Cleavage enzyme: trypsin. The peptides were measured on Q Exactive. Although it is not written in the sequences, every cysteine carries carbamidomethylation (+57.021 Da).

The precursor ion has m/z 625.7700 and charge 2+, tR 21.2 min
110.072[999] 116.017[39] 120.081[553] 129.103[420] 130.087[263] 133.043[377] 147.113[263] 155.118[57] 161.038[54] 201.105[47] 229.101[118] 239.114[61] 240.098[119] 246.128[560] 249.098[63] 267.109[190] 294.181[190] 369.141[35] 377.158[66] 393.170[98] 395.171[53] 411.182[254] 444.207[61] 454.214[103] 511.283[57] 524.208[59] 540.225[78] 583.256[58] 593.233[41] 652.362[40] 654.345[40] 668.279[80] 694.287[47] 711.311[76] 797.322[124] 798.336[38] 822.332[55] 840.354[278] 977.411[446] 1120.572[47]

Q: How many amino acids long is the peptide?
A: Length: 9 residues.

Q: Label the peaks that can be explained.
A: y_1 +K 147.113, y_2 +F 294.181, y_3 +C 454.214, y_4 +E 583.256, y_5 +Q 711.311, y_6 +E 840.354, y_7 +H 977.411, b_3 +CLH 411.182, b_4 +E 540.225, b_5 +Q 668.279, b_6 +E 797.322, y_1-H2O 129.103, y_1-NH3 130.087, y_5-NH3 694.287, y_6-H2O 822.332, b_3-H2O 393.170, a_1 133.043, a_2 246.128, HE-CO internal 239.114, HE-H2O internal 249.098, HE internal 267.109, HEQ-H2O internal 377.158, HEQ internal 395.171, HEQE internal 524.208, H immonium 110.072, F immonium 120.081

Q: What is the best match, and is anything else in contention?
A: {"CLHEQECFK": "confident, 99%"}

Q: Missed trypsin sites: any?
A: Missed cleavages: none.

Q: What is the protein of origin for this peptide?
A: Pleiotropic regulatory protein (HMPREF9195_00283, A0AA87NSC9, Treponema medium), residues 318 to 326 (other genes whose proteins hold it: 1).